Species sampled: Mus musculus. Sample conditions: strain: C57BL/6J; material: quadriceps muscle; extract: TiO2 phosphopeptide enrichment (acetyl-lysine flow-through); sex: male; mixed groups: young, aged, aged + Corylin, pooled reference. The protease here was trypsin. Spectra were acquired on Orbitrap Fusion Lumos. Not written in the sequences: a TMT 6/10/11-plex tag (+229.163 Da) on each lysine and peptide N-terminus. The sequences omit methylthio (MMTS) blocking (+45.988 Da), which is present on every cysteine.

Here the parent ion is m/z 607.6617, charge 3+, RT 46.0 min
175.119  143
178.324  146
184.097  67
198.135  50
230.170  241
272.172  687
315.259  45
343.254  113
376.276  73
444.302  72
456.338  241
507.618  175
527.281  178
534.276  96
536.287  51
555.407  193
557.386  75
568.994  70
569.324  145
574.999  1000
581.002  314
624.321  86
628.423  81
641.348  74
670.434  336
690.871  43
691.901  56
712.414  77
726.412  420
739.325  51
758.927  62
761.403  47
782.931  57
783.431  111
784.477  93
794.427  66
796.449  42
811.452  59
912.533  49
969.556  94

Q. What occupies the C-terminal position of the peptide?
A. R (arginine).

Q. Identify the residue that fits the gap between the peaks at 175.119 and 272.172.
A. The separation is 97.053, consistent with proline (P) at residue mass 97.053.

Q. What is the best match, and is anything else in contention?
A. LLVDNQGLSGRS(+79.97)PR [90%]

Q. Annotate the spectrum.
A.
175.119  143 y1
178.324  146 ?
184.097  67 ?
198.135  50 ?
230.170  241 intact tag
272.172  687 y2
315.259  45 a1
343.254  113 b1
376.276  73 ?
444.302  72 ?
456.338  241 b2
507.618  175 ?
527.281  178 y10-H3PO4++
534.276  96 ?
536.287  51 ?
555.407  193 b3
557.386  75 ?
568.994  70 ?
569.324  145 ?
574.999  1000 precursor-H3PO4+++
581.002  314 ?
624.321  86 ?
628.423  81 ?
641.348  74 y6-H3PO4
670.434  336 b4
690.871  43 y13-H3PO4++
691.901  56 b11++
712.414  77 ?
726.412  420 b12-H3PO4++
739.325  51 y6
758.927  62 ?
761.403  47 ?
782.931  57 ?
783.431  111 ?
784.477  93 b5
794.427  66 ?
796.449  42 ?
811.452  59 y8-H3PO4
912.533  49 b6
969.556  94 b7

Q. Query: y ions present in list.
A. y1, y2 and y6.

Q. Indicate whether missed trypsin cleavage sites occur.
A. Missed cleavages: 1; C-terminal to R11.